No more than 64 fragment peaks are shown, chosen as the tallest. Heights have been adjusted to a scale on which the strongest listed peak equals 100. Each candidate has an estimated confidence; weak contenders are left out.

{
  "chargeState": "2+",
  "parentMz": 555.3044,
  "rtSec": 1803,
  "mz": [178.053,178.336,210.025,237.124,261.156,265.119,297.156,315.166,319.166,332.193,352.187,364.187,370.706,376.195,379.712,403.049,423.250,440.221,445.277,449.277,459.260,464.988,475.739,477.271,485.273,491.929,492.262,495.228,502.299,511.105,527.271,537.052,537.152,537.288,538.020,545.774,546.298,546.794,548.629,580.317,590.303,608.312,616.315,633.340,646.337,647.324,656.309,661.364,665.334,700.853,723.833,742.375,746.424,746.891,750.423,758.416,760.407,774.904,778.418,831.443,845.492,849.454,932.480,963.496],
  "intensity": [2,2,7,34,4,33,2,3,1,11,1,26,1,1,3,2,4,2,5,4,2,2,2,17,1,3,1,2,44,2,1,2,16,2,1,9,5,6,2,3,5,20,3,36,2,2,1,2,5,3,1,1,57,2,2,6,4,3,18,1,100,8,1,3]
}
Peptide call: TYVIMGIANK
Probability: 99%
PTMs: none
Calculated monoisotopic mass: 1108.5951 Da
Explained intensity: 83%
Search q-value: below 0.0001
Precursor neutral mass: 1108.594 Da
Order taken from the database: T1-Y2
Matched peaks: 845.492: y8 | 746.424: y7 | 502.299: y5 | 633.340: y6 | 237.124: a2 | 265.119: b2 | 364.187: b3 | 608.312: b5 | 778.418: b7 | 477.271: b4 | 332.193: y3 | 849.454: b8 | 546.794: prec-NH3²⁺ | 445.277: y4 | 665.334: b6 | 590.303: b5-H2O | 546.298: prec-H2O²⁺ | 760.407: b7-H2O | 449.277: a4 | 261.156: y2 | 423.250: y8²⁺ | 963.496: b9 | 580.317: a5 | 315.166: y3-NH3 | 616.315: y6-NH3 | 647.324: b6-H2O | 750.423: a7 | 459.260: b4-H2O | 485.273: y5-NH3 | 831.443: b8-H2O

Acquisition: Sample origin: Staphylococcus aureus. Protein digestion was performed with trypsin. These are CID spectra acquired on LTQ Orbitrap.